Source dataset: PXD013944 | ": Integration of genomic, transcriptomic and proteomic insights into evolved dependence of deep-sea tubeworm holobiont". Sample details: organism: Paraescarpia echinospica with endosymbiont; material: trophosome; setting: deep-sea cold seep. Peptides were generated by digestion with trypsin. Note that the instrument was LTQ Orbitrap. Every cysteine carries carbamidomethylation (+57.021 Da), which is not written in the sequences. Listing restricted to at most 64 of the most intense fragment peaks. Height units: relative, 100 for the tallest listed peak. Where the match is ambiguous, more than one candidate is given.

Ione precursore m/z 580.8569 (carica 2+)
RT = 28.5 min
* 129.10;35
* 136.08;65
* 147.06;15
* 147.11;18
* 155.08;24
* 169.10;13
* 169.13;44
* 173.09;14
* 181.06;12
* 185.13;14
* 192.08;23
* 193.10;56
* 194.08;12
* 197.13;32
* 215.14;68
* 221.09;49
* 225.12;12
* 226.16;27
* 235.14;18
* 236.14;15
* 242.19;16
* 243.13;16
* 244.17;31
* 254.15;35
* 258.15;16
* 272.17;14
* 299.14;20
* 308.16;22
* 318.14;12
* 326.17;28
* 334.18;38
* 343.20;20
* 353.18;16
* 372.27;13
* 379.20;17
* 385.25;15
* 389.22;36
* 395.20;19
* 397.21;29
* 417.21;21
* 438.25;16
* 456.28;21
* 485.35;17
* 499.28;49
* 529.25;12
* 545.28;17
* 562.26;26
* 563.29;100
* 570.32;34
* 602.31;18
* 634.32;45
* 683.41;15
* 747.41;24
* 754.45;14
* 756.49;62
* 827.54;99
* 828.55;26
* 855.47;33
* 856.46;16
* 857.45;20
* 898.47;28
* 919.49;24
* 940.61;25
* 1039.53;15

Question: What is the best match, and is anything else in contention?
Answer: GYIAGTIIKPK, 0.99

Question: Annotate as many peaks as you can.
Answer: y1-H2O (129.10), Y immonium (136.08), y1 (147.11), a2 (193.10), b2 (221.09), y2-H2O (226.16), y2 (244.17), b3 (334.18), int. IAGT (343.20), int. GTII (385.25), y4 (485.35), b10-NH3 2+ (499.28), b6-H2O (545.28), b6 (563.29), y7 (756.49), y8 (827.54), y9 (940.61)